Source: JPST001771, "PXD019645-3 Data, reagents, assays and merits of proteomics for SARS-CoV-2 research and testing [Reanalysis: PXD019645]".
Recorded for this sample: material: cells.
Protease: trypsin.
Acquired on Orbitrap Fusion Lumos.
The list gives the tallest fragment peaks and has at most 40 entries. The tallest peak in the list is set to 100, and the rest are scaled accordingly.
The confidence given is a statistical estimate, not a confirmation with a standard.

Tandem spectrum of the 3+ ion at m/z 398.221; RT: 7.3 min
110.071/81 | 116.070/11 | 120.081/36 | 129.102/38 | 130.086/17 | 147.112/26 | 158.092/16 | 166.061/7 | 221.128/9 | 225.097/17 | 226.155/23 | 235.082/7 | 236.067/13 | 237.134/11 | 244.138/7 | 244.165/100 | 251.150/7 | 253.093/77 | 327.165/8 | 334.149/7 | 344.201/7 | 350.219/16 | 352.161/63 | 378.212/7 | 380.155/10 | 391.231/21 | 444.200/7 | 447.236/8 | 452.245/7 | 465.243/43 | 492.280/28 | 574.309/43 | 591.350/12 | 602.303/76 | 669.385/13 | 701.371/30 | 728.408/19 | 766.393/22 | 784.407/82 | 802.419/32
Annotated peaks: 244.17 (y2); 784.41 (b7-H2O); 110.07 (H immonium); 253.09 (b2); 602.30 (b5); 352.16 (b3); 574.31 (a5); 465.24 (b4); 129.10 (y1-H2O); 120.08 (F immonium); 802.42 (b7); 701.37 (b6); 492.28 (y4); 147.11 (y1); 226.16 (y2-H2O); 391.23 (y3); 728.41 (y6); 225.10 (a2); 130.09 (y1-NH3); 350.22 (HVL internal); 591.35 (y5); 237.13 (HV internal); 447.24 (b4-H2O); 235.08 (b2-H2O); 334.15 (b3-H2O); 251.15 (LH internal)
Putative IDs:
  DHVLHVTFPK [0.99]
PTMs: none
Chemical formula: C56H85N15O14
Calculated monoisotopic mass: 1191.6400 Da
Bonds covered: 8 of 9
Residues the ladder does not order: D1-H2